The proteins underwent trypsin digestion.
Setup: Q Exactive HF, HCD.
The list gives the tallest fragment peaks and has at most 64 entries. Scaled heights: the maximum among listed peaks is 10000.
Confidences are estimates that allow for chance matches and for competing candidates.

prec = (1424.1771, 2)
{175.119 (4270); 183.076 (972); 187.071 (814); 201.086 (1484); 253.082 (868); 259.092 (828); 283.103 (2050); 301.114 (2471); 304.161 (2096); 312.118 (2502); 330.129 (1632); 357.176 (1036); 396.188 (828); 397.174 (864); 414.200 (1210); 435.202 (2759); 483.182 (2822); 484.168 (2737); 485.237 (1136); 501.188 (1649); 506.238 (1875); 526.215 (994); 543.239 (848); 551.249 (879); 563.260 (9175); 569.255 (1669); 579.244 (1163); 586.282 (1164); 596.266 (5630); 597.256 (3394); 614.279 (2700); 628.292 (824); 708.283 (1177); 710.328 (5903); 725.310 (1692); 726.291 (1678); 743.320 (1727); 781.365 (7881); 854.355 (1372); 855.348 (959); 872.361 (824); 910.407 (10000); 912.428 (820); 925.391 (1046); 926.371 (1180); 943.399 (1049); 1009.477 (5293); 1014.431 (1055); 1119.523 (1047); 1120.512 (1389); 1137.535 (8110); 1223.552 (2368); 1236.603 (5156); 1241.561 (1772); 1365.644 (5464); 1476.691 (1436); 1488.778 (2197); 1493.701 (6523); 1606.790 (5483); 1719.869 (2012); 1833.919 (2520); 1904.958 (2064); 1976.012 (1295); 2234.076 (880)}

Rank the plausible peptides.
- EAEGNIEEAANLLQEVQVEAFGAMER (prob. 0.99)

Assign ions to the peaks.
y1 +R 175.119, y2 +E 304.161, y3 +M 435.202, y4 +A 506.238, y5 +G 563.260, y6 +F 710.328, y7 +A 781.365, y8 +E 910.407, y9 +V 1009.477, y10 +Q 1137.535, y11 +V 1236.603, y12 +E 1365.644, y13 +Q 1493.701, y14 +L 1606.790, y15 +L 1719.869, y16 +N 1833.919, y17 +A 1904.958, y20 +EEA 2234.076, b2 +EA 201.086, b3 +E 330.129, b5 +GN 501.188, b6 +I 614.279, b7 +E 743.320, b8 +E 872.361, b9 +A 943.399, b10 +A 1014.431, b12 +NL 1241.561, y10-H2O 1119.523, y10-NH3 1120.512, b2-H2O 183.076, b3-H2O 312.118, b5-H2O 483.182, b5-NH3 484.168, b6-H2O 596.266, b6-NH3 597.256, b7-H2O 725.310, b7-NH3 726.291, b8-H2O 854.355, b9-H2O 925.391, b9-NH3 926.371, b12-H2O 1223.552, a6 586.282, internal-EG 187.071, internal-EE 259.092, internal-EGN-H2O 283.103, internal-EGN 301.114, internal-NIE 357.176, internal-EGNI 414.200, internal-QEVQ 485.237

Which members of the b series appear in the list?
b2, b3, b5, b6, b7, b8, b9, b10 and b12.

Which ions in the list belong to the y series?
y1, y2, y3, y4, y5, y6, y7, y8, y9, y10, y11, y12, y13, y14, y15, y16, y17 and y20.

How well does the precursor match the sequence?
The mass error is +0.1 ppm, as the calculated m/z is 1424.1769.

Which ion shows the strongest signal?
m/z 910.407: y8, the last 8 residues (EAFGAMER), charge 1+.